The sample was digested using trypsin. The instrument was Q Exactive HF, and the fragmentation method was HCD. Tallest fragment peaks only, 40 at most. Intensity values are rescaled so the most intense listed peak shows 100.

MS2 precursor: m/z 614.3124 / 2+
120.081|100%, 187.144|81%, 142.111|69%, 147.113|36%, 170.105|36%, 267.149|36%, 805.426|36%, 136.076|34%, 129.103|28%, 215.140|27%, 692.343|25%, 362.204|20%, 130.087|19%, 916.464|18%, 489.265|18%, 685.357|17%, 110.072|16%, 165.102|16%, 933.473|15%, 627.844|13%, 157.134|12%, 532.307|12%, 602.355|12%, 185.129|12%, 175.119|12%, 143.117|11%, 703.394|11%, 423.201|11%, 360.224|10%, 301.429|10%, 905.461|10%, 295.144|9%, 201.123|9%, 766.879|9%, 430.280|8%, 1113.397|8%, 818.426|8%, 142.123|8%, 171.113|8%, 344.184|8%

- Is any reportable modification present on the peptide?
  Yes. On the peptide: carbamidomethylation on C5.

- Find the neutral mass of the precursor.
  1226.610 Da. Working: subtract the proton mass 1.00728 from the m/z, then multiply by 2.

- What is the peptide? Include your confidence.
  1. FFQLC[Carbamidomethyl]GLSQK [99%]

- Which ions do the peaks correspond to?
  immonium F at 120.081, y1 at 147.113, a2 at 267.149, y7 at 805.426, y1-H2O at 129.103, y6 at 692.343, y3 at 362.204, y1-NH3 at 130.087, y8-NH3 at 916.464, y8 at 933.473, y5 at 532.307, b3 at 423.201, b2 at 295.144